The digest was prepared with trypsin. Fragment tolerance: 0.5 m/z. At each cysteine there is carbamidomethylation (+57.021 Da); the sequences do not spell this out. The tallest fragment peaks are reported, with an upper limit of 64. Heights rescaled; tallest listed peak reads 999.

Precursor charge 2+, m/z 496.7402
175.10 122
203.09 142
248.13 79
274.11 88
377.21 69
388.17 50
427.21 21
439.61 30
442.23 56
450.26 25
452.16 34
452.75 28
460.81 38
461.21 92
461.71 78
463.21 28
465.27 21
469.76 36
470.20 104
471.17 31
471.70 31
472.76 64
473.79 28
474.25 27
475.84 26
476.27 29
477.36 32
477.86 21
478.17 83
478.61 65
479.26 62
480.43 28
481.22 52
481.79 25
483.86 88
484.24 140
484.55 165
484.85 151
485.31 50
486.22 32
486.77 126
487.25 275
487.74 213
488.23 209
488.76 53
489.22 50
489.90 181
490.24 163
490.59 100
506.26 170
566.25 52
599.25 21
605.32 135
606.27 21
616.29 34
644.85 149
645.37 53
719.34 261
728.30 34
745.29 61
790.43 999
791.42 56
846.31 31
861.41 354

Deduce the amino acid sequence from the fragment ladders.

Charge 2+ and m/z 496.7402 put the neutral mass of the precursor at 991.466 Da.

Start at 19.018 (water plus a proton) and follow the y series from the C-terminus:
y2 248.13: +229.11 = maybe D + N, or K/Q + T; order not shown
y3 377.21: +129.08 = E
y4 506.26: +129.05 = E
y5 605.32: +99.06 = V
y6 719.34: +114.02 = N
y7 790.43: +71.09 = A
y8 861.41: +70.98 = A
From the last y ion up to MH+: 131.06 = M

Reading from the N-terminal end, the b series starts at a proton (1.007):
b2 203.09: +202.08 = maybe A + M, or D + S, or T + T; order not shown
b3 274.11: +71.02 = A
b4 388.17: +114.06 = N
b5 487.25: +99.08 = V
b6 616.29: +129.04 = E
b7 745.29: +129.00 = E
b8 846.31: +101.02 = T
Gap between the last b ion and the whole peptide (MH+, less water): 128.15 = K/Q

The matched sequence, MAANVEETK, has a theoretical mass of 991.464 Da. Caveat: nothing in these steps tells K from Q.

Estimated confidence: near certain
Ion assignments: y(7) = 790.43, y(8) = 861.41, b(5) = 487.25, y(6) = 719.34, precursor-H2O²⁺ = 487.74, y(4) = 506.26, b(2) = 203.09, y(5) = 605.32, a(2) = 175.10, b(5)-NH3 = 470.20, b(3) = 274.11, y(2) = 248.13, y(3) = 377.21, b(7) = 745.29, y(7) iso1 = 791.42, b(4) = 388.17, b(6) = 616.29, b(7)-NH3 = 728.30, b(5)-NH3 iso1 = 471.17, b(8) = 846.31, b(6)-NH3 = 599.25, y(5) iso1 = 606.27